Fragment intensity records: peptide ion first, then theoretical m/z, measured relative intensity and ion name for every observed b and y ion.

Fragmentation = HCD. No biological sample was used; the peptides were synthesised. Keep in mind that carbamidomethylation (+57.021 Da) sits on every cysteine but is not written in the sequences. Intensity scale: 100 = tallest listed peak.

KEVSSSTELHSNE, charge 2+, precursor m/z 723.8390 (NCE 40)
148.060 (13) y_1
258.145 (30) b_2
262.103 (6) y_2
349.135 (7) y_3
357.213 (33) b_3
444.245 (6) b_4
481.245 (6) b_9(2+)
486.194 (100) y_4
549.775 (11) b_10(2+)
593.291 (6) b_11(2+)
599.278 (24) y_5
650.312 (4) b_12(2+)
728.321 (7) y_6
829.369 (13) y_7
848.400 (19) b_8
916.401 (6) y_8
961.484 (35) b_9
1003.433 (13) y_9
1090.465 (17) y_10
1098.543 (7) b_10
1189.533 (13) y_11

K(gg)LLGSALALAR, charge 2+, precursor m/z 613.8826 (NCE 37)
175.119 (11) y_1
246.156 (3) y_2
356.229 (7) b_2
359.240 (2) y_3
430.277 (4) y_4
469.313 (11) b_3
543.361 (4) y_5
613.367 (4) b_5
614.398 (6) y_6
701.430 (10) y_7
758.452 (60) y_8
871.536 (100) y_9
984.620 (24) y_10

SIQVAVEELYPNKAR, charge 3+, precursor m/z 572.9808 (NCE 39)
175.119 (34) y_1
201.123 (36) b_2
246.156 (5) y_2
293.177 (12) y_5(2+)
329.182 (16) b_3
374.251 (5) y_3
374.709 (5) y_6(2+)
428.250 (4) b_4
431.251 (3) y_7(2+)
488.294 (8) y_4
495.772 (3) y_8(2+)
499.287 (2) b_5
560.293 (7) y_9(2+)
585.347 (100) y_5
609.828 (3) y_10(2+)
645.346 (4) y_11(2+)
736.393 (1) b_13(2+)
748.410 (45) y_6
856.441 (1) b_8
861.494 (25) y_7
990.537 (21) y_8
1119.579 (30) y_9
1218.648 (9) y_10
1289.685 (12) y_11

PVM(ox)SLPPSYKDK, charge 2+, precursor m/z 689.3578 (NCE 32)
147.113 (5) y_1
197.128 (16) b_2
262.140 (7) y_2
344.164 (23) b_3
390.235 (2) y_3
417.721 (2) y_7(2+)
431.196 (16) b_4
544.280 (6) b_5
553.298 (2) y_4
641.333 (2) b_6
737.383 (10) y_6
834.436 (100) y_7
947.520 (3) y_8
1034.552 (11) y_9
1181.587 (6) y_10